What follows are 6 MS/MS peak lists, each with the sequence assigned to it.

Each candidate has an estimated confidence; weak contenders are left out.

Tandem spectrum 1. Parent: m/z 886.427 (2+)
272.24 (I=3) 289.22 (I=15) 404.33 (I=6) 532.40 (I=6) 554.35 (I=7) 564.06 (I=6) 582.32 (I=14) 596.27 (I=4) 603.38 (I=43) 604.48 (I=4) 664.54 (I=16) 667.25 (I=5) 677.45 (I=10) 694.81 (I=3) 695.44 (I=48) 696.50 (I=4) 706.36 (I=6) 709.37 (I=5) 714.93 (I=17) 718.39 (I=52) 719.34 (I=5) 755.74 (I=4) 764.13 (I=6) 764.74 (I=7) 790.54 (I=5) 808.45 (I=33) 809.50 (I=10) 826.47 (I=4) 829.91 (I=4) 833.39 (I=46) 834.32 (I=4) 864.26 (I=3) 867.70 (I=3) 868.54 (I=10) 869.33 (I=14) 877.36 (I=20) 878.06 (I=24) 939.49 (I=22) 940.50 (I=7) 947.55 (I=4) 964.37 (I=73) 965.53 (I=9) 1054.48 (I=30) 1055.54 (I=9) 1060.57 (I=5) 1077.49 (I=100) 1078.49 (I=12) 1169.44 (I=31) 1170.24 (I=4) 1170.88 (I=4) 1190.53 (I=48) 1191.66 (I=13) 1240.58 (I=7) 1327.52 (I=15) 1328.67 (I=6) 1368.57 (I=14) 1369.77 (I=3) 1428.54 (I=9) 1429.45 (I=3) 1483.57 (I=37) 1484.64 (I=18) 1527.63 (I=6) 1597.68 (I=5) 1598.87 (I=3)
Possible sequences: {"IMVTHLLMDDAQDNR": "99%"}
Protein: AprA (aprA, A8JZM3)
Measured neutral mass: 1770.839 Da
Annotated peaks:
272.24 (I=3)(y2-NH3+) 289.22 (I=15)(y2+) 404.33 (I=6)(y3+) 532.40 (I=6)(y4+) 554.35 (I=7)(a5+) 564.06 (I=6)(none) 582.32 (I=14)(b5+) 596.27 (I=4)(none) 603.38 (I=43)(y5+) 604.48 (I=4)(y5+ iso1) 664.54 (I=16)(y11++) 667.25 (I=5)(a6+) 677.45 (I=10)(b6-H2O+) 694.81 (I=3)(none) 695.44 (I=48)(b6+) 696.50 (I=4)(b6+ iso1) 706.36 (I=6)(none) 709.37 (I=5)(none) 714.93 (I=17)(y12++) 718.39 (I=52)(y6+) 719.34 (I=5)(y6+ iso1) 755.74 (I=4)(none) 764.13 (I=6)(none) 764.74 (I=7)(none) 790.54 (I=5)(b7-H2O+) 808.45 (I=33)(b7+) 809.50 (I=10)(b7+ iso1) 826.47 (I=4)(none) 829.91 (I=4)(y14++) 833.39 (I=46)(y7+) 834.32 (I=4)(y7+ iso1) 864.26 (I=3)(none) 867.70 (I=3)(none) 868.54 (I=10)(none) 869.33 (I=14)(none) 877.36 (I=20)(parent-H2O++) 878.06 (I=24)(none) 939.49 (I=22)(b8+) 940.50 (I=7)(b8+ iso1) 947.55 (I=4)(none) 964.37 (I=73)(y8+) 965.53 (I=9)(y8+ iso1) 1054.48 (I=30)(b9+) 1055.54 (I=9)(b9+ iso1) 1060.57 (I=5)(y9-NH3+) 1077.49 (I=100)(y9+) 1078.49 (I=12)(y9+ iso1) 1169.44 (I=31)(b10+) 1170.24 (I=4)(none) 1170.88 (I=4)(none) 1190.53 (I=48)(y10+) 1191.66 (I=13)(y10+ iso1) 1240.58 (I=7)(b11+) 1327.52 (I=15)(y11+) 1328.67 (I=6)(y11+ iso1) 1368.57 (I=14)(b12+) 1369.77 (I=3)(b12+ iso1) 1428.54 (I=9)(y12+) 1429.45 (I=3)(y12+ iso1) 1483.57 (I=37)(b13+) 1484.64 (I=18)(b13+ iso1) 1527.63 (I=6)(y13+) 1597.68 (I=5)(b14+) 1598.87 (I=3)(b14+ iso1)

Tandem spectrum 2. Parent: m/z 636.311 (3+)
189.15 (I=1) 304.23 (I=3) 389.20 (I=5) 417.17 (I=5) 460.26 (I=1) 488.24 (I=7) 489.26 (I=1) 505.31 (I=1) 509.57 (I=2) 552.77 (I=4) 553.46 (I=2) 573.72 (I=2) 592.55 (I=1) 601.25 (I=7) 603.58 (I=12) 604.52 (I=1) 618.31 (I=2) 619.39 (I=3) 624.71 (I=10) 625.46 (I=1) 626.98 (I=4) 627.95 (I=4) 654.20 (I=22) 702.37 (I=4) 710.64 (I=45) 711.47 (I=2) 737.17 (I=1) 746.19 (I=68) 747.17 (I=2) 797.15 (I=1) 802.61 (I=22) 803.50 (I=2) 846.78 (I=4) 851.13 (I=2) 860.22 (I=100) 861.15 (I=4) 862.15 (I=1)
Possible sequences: {"GMDIAITTSAQNNEDAKK": "90%"}
Measured neutral mass: 1905.911 Da
Annotated peaks:
189.15 (I=1)(none) 304.23 (I=3)(b3+) 389.20 (I=5)(a4+) 417.17 (I=5)(b4+) 460.26 (I=1)(none) 488.24 (I=7)(b5+) 489.26 (I=1)(b5+ iso1) 505.31 (I=1)(none) 509.57 (I=2)(y9++) 552.77 (I=4)(y10++) 553.46 (I=2)(none) 573.72 (I=2)(none) 592.55 (I=1)(none) 601.25 (I=7)(b6+) 603.58 (I=12)(y11++) 604.52 (I=1)(none) 618.31 (I=2)(none) 619.39 (I=3)(none) 624.71 (I=10)(none) 625.46 (I=1)(none) 626.98 (I=4)(none) 627.95 (I=4)(none) 654.20 (I=22)(y12++) 702.37 (I=4)(b7+) 710.64 (I=45)(y13++) 711.47 (I=2)(none) 737.17 (I=1)(none) 746.19 (I=68)(y14++) 747.17 (I=2)(none) 797.15 (I=1)(none) 802.61 (I=22)(y15++) 803.50 (I=2)(none) 846.78 (I=4)(none) 851.13 (I=2)(none) 860.22 (I=100)(y16++) 861.15 (I=4)(none) 862.15 (I=1)(none)

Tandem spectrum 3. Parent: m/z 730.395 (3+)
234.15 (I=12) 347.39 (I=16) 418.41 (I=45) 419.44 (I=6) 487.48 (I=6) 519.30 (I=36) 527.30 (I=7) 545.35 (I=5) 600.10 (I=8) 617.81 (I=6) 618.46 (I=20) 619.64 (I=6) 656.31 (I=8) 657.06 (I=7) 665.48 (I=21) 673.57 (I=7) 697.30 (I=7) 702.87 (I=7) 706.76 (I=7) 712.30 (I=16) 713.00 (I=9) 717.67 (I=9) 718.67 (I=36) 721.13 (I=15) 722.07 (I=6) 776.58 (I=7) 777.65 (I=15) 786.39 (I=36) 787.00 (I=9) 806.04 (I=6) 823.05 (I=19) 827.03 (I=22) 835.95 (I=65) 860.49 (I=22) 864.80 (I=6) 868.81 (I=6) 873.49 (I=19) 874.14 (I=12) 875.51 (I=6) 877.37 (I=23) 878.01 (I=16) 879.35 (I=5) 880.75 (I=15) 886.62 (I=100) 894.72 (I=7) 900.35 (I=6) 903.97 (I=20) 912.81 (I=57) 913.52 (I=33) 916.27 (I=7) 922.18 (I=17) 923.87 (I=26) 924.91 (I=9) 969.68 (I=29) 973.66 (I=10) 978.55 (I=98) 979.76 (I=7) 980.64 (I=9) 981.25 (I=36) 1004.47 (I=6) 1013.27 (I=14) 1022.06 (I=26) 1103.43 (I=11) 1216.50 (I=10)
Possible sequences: {"DLNTTGDSAEVIIELVTAISK": "90%"}
Measured neutral mass: 2188.163 Da
Annotated peaks:
234.15 (I=12)(y2+) 347.39 (I=16)(y3+) 418.41 (I=45)(y4+) 419.44 (I=6)(y4+ iso1) 487.48 (I=6)(y9++) 519.30 (I=36)(y5+) 527.30 (I=7)(b5-H2O+) 545.35 (I=5)(b5+) 600.10 (I=8)(b12-H2O++) 617.81 (I=6)(none) 618.46 (I=20)(y6+) 619.64 (I=6)(y6+ iso1) 656.31 (I=8)(b13-H2O++) 657.06 (I=7)(none) 665.48 (I=21)(b13++) 673.57 (I=7)(none) 697.30 (I=7)(none) 702.87 (I=7)(none) 706.76 (I=7)(none) 712.30 (I=16)(none) 713.00 (I=9)(none) 717.67 (I=9)(none) 718.67 (I=36)(none) 721.13 (I=15)(b14-H2O++) 722.07 (I=6)(none) 776.58 (I=7)(none) 777.65 (I=15)(b15-H2O++) 786.39 (I=36)(b15++ or b8-H2O+) 787.00 (I=9)(none) 806.04 (I=6)(none) 823.05 (I=19)(y16++) 827.03 (I=22)(b16-H2O++) 835.95 (I=65)(b16++) 860.49 (I=22)(y8+) 864.80 (I=6)(none) 868.81 (I=6)(none) 873.49 (I=19)(y17++) 874.14 (I=12)(none) 875.51 (I=6)(b9+) 877.37 (I=23)(none) 878.01 (I=16)(none) 879.35 (I=5)(none) 880.75 (I=15)(none) 886.62 (I=100)(b17++) 894.72 (I=7)(none) 900.35 (I=6)(none) 903.97 (I=20)(none) 912.81 (I=57)(none) 913.52 (I=33)(none) 916.27 (I=7)(none) 922.18 (I=17)(b18++) 923.87 (I=26)(y18++) 924.91 (I=9)(none) 969.68 (I=29)(b19-H2O++) 973.66 (I=10)(y9+) 978.55 (I=98)(b19++) 979.76 (I=7)(none) 980.64 (I=9)(none) 981.25 (I=36)(y19++) 1004.47 (I=6)(b10+) 1013.27 (I=14)(b20-H2O++) 1022.06 (I=26)(b20++) 1103.43 (I=11)(b11+) 1216.50 (I=10)(b12+)

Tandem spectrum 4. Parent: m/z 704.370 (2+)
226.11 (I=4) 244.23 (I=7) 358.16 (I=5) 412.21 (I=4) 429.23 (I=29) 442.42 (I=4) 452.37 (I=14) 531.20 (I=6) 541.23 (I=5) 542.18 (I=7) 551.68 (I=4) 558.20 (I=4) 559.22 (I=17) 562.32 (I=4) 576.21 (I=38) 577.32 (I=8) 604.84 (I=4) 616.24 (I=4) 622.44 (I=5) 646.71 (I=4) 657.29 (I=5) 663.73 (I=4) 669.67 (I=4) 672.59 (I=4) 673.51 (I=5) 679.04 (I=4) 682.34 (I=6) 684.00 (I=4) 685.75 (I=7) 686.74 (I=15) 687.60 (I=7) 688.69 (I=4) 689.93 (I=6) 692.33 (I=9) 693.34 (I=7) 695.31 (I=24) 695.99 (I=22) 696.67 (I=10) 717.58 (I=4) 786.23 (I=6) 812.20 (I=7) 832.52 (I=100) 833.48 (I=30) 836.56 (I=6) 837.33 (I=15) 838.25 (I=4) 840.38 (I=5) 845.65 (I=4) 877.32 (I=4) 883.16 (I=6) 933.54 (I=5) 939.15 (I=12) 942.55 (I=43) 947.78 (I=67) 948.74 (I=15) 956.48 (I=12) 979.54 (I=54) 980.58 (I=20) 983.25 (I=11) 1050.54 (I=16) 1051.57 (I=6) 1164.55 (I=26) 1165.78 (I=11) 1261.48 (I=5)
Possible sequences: {"NENAFPIAVSAFK": "99%"}
Measured neutral mass: 1406.725 Da
Annotated peaks:
226.11 (I=4)(b2-H2O+) 244.23 (I=7)(b2+) 358.16 (I=5)(b3+) 412.21 (I=4)(b4-NH3+) 429.23 (I=29)(b4+) 442.42 (I=4)(none) 452.37 (I=14)(y4+) 531.20 (I=6)(none) 541.23 (I=5)(none) 542.18 (I=7)(none) 551.68 (I=4)(none) 558.20 (I=4)(b5-H2O+) 559.22 (I=17)(b5-NH3+) 562.32 (I=4)(none) 576.21 (I=38)(b5+) 577.32 (I=8)(b5+ iso1) 604.84 (I=4)(none) 616.24 (I=4)(none) 622.44 (I=5)(y6+) 646.71 (I=4)(none) 657.29 (I=5)(none) 663.73 (I=4)(none) 669.67 (I=4)(none) 672.59 (I=4)(none) 673.51 (I=5)(none) 679.04 (I=4)(none) 682.34 (I=6)(none) 684.00 (I=4)(none) 685.75 (I=7)(none) 686.74 (I=15)(none) 687.60 (I=7)(none) 688.69 (I=4)(none) 689.93 (I=6)(none) 692.33 (I=9)(none) 693.34 (I=7)(none) 695.31 (I=24)(parent-H2O++) 695.99 (I=22)(none) 696.67 (I=10)(none) 717.58 (I=4)(none) 786.23 (I=6)(b7+) 812.20 (I=7)(none) 832.52 (I=100)(y8+) 833.48 (I=30)(y8+ iso1) 836.56 (I=6)(none) 837.33 (I=15)(none) 838.25 (I=4)(none) 840.38 (I=5)(b8-NH3+) 845.65 (I=4)(none) 877.32 (I=4)(none) 883.16 (I=6)(none) 933.54 (I=5)(none) 939.15 (I=12)(none) 942.55 (I=43)(none) 947.78 (I=67)(none) 948.74 (I=15)(none) 956.48 (I=12)(b9+) 979.54 (I=54)(y9+) 980.58 (I=20)(y9+ iso1) 983.25 (I=11)(none) 1050.54 (I=16)(y10+) 1051.57 (I=6)(y10+ iso1) 1164.55 (I=26)(y11+) 1165.78 (I=11)(none) 1261.48 (I=5)(b12+)

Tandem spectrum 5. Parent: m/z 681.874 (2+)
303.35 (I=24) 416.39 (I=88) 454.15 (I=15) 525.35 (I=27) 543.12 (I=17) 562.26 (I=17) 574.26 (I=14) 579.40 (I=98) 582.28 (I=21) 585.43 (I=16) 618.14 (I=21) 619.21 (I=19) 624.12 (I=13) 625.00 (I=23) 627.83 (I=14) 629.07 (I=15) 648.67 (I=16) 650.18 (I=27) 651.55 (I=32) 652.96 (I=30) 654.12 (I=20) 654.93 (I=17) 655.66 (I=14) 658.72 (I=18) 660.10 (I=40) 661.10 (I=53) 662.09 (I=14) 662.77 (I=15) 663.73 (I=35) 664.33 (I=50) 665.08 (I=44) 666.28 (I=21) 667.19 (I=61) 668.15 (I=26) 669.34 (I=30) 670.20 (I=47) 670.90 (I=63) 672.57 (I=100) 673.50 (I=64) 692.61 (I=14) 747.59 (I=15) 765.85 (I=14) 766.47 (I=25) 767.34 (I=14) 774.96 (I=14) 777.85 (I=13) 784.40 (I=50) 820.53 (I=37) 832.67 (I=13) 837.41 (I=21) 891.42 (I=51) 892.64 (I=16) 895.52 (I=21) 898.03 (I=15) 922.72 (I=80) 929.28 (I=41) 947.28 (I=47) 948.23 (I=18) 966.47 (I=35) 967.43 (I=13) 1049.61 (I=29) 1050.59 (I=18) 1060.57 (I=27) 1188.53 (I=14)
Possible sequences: {"EAISAAQLYLQR": "99%"}
Measured neutral mass: 1361.733 Da
Annotated peaks:
303.35 (I=24)(y2+) 416.39 (I=88)(y3+) 454.15 (I=15)(b5-H2O+) 525.35 (I=27)(b6-H2O+ or y9++) 543.12 (I=17)(b6+) 562.26 (I=17)(y4-NH3+) 574.26 (I=14)(none) 579.40 (I=98)(y4+) 582.28 (I=21)(none) 585.43 (I=16)(none) 618.14 (I=21)(none) 619.21 (I=19)(none) 624.12 (I=13)(none) 625.00 (I=23)(none) 627.83 (I=14)(none) 629.07 (I=15)(none) 648.67 (I=16)(none) 650.18 (I=27)(none) 651.55 (I=32)(none) 652.96 (I=30)(none) 654.12 (I=20)(none) 654.93 (I=17)(none) 655.66 (I=14)(none) 658.72 (I=18)(none) 660.10 (I=40)(none) 661.10 (I=53)(none) 662.09 (I=14)(none) 662.77 (I=15)(none) 663.73 (I=35)(none) 664.33 (I=50)(none) 665.08 (I=44)(none) 666.28 (I=21)(none) 667.19 (I=61)(none) 668.15 (I=26)(none) 669.34 (I=30)(none) 670.20 (I=47)(none) 670.90 (I=63)(none) 672.57 (I=100)(parent-H2O++) 673.50 (I=64)(none) 692.61 (I=14)(y5+) 747.59 (I=15)(none) 765.85 (I=14)(none) 766.47 (I=25)(b8-H2O+) 767.34 (I=14)(b8-H2O+ iso1) 774.96 (I=14)(none) 777.85 (I=13)(none) 784.40 (I=50)(b8+) 820.53 (I=37)(y6+) 832.67 (I=13)(none) 837.41 (I=21)(none) 891.42 (I=51)(y7+) 892.64 (I=16)(none) 895.52 (I=21)(none) 898.03 (I=15)(none) 922.72 (I=80)(none) 929.28 (I=41)(none) 947.28 (I=47)(none) 948.23 (I=18)(none) 966.47 (I=35)(none) 967.43 (I=13)(none) 1049.61 (I=29)(y9+) 1050.59 (I=18)(y9+ iso1) 1060.57 (I=27)(b10+) 1188.53 (I=14)(b11+)

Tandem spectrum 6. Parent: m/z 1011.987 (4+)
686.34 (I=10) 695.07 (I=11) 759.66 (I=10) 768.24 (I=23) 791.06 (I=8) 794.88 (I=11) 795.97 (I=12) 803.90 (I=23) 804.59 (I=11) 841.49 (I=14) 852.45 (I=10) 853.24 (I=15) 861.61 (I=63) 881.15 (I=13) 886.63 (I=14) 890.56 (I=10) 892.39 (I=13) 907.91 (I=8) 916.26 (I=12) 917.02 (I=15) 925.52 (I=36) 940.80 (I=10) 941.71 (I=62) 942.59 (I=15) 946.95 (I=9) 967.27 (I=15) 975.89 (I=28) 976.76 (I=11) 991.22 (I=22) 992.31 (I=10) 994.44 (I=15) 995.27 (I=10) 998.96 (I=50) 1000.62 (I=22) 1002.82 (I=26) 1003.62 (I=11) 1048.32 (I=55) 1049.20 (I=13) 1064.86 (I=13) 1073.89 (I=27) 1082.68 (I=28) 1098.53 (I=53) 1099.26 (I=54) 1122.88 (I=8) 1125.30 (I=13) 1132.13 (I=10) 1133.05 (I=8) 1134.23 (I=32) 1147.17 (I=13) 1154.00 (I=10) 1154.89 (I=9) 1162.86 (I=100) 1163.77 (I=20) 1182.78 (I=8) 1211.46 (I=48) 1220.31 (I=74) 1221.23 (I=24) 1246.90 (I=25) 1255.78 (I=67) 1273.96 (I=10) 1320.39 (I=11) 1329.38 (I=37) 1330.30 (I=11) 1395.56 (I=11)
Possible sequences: {"QDNQAGKDTGIEMFADGATNVVTTNAYLANVAYKPNDK": "90%"}
Measured neutral mass: 4043.919 Da
Annotated peaks:
686.34 (I=10)(none) 695.07 (I=11)(b13++) 759.66 (I=10)(none) 768.24 (I=23)(none) 791.06 (I=8)(y14++) 794.88 (I=11)(none) 795.97 (I=12)(none) 803.90 (I=23)(b15++) 804.59 (I=11)(none) 841.49 (I=14)(none) 852.45 (I=10)(none) 853.24 (I=15)(none) 861.61 (I=63)(b16++) 881.15 (I=13)(none) 886.63 (I=14)(none) 890.56 (I=10)(none) 892.39 (I=13)(none) 907.91 (I=8)(none) 916.26 (I=12)(none) 917.02 (I=15)(none) 925.52 (I=36)(b18++) 940.80 (I=10)(none) 941.71 (I=62)(y17++) 942.59 (I=15)(none) 946.95 (I=9)(none) 967.27 (I=15)(none) 975.89 (I=28)(b19++) 976.76 (I=11)(none) 991.22 (I=22)(y18++) 992.31 (I=10)(none) 994.44 (I=15)(none) 995.27 (I=10)(none) 998.96 (I=50)(none) 1000.62 (I=22)(none) 1002.82 (I=26)(none) 1003.62 (I=11)(none) 1048.32 (I=55)(y19++ or y9+) 1049.20 (I=13)(none) 1064.86 (I=13)(none) 1073.89 (I=27)(none) 1082.68 (I=28)(b21++) 1098.53 (I=53)(y20++) 1099.26 (I=54)(none) 1122.88 (I=8)(none) 1125.30 (I=13)(none) 1132.13 (I=10)(b22++) 1133.05 (I=8)(none) 1134.23 (I=32)(y21++) 1147.17 (I=13)(none) 1154.00 (I=10)(none) 1154.89 (I=9)(none) 1162.86 (I=100)(y22++) 1163.77 (I=20)(none) 1182.78 (I=8)(b23++) 1211.46 (I=48)(none) 1220.31 (I=74)(y23++) 1221.23 (I=24)(none) 1246.90 (I=25)(none) 1255.78 (I=67)(y24++) 1273.96 (I=10)(none) 1320.39 (I=11)(none) 1329.38 (I=37)(y25++) 1330.30 (I=11)(none) 1395.56 (I=11)(y12+)

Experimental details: Species in the dataset: Bathymodiolus thermophilus and Bathymodiolus azoricus. Enzymatic digestion was performed using trypsin. Low-resolution MS/MS; allow 0.5 m/z on fragment masses.